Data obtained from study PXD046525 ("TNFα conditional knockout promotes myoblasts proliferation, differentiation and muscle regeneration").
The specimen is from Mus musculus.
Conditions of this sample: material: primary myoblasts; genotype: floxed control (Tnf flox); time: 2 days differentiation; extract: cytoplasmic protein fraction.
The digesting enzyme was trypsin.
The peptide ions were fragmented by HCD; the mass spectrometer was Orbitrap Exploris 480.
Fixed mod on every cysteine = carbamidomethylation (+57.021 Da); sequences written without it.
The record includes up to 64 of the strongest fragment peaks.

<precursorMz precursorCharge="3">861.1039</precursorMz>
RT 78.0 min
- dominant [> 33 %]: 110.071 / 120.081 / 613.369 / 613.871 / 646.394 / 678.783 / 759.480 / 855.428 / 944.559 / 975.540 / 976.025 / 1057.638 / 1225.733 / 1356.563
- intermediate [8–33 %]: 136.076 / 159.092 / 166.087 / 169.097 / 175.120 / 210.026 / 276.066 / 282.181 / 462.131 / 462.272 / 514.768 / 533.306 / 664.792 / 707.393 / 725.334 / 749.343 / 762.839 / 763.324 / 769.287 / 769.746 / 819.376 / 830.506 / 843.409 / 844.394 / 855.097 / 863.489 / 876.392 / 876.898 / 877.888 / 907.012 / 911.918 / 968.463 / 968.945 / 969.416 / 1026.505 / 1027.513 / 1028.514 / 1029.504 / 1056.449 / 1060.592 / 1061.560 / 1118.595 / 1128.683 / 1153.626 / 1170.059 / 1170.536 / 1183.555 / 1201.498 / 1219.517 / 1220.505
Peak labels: 175.12 y1 | 462.27 y4 | 533.31 y5 | 646.39 y6 | 759.48 y7 | 830.51 y8 | 944.56 y9 | 1057.64 y10 | 1128.68 y11 | 1225.73 y12 | 613.37 y12²⁺ | 863.49 y16²⁺ | 907.01 y17²⁺ | 975.54 y18²⁺ | 1060.59 y20²⁺ | 1153.63 y22²⁺ | 276.07 b2 | 462.13 b4 | 769.29 b7 | 969.42 b9 | 1056.45 b10 | 1219.52 b11 | 1356.56 b12 | 678.78 b12²⁺ | 762.84 b14²⁺ | 819.38 b15²⁺ | 876.39 b16²⁺ | 911.92 b17²⁺ | 968.46 b18²⁺ | 1201.50 b11-H2O | 855.10 prec-H2O³⁺ | 855.43 prec-NH3³⁺ | 169.10 int. PA | 282.18 int. PAL | 110.07 immonium H | 136.08 immonium Y | 613.87 y12²⁺+i | 876.90 b16²⁺+i
Best hit: CDADGLHSLSYHPALNAILAVTSR [very high, 99%]
Precursor mass error: +5.6 ppm
Backbone bonds with an ion: 18 of 23
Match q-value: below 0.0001
Protein match: Dual E2 ubiquitin-conjugating enzyme/E3 ubiquitin-protein ligase BIRC6 (Birc6, O88738)
Organism: Mus musculus
Observed mass: 2580.290 Da
Order not fixed by the main ion series: C1-D2, A3-D4, G5-L6, V21-S23